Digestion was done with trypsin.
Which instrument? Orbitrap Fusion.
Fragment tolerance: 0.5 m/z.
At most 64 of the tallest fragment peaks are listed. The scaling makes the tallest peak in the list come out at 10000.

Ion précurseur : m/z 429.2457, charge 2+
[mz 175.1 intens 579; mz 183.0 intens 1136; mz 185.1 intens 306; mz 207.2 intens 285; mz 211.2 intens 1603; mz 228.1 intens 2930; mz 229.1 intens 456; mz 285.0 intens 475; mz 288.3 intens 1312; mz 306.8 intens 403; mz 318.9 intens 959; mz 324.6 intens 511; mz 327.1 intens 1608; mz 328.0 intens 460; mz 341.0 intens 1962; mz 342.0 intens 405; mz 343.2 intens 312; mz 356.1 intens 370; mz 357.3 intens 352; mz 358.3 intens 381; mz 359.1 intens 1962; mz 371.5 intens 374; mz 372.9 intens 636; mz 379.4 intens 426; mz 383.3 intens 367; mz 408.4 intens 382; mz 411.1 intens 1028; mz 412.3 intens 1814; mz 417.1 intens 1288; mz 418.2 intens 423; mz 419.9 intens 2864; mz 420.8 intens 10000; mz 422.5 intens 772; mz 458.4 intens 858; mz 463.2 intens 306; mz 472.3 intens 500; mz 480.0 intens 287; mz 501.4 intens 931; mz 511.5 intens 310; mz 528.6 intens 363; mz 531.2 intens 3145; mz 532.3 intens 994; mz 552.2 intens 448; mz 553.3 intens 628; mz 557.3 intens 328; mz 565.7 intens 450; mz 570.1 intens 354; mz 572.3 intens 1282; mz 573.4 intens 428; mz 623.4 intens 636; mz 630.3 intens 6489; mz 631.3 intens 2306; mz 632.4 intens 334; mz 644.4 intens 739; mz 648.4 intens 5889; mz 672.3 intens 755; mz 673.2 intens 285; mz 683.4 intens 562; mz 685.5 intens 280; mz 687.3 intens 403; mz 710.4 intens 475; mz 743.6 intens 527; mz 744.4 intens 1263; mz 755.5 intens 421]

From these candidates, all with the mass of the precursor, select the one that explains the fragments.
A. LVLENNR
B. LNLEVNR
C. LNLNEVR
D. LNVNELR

Answer D: LNVNELR. Ion types: b and y; matched: 5 for A, 7 for B, 7 for C and 11 for D.

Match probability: 99%
Assignments:
- y1+, 175.1
- b2-NH3+, 211.2
- b2+, 228.1
- y2+, 288.3
- b3+, 327.1
- y3+, 417.1
- y3+ isotope, 418.2
- y4+, 531.2
- y4+ isotope, 532.3
- b5-H2O+, 552.2
- b5-NH3+, 553.3
- y5+, 630.3
- y5+ isotope, 631.3
- b6+, 683.4
- y6+, 744.4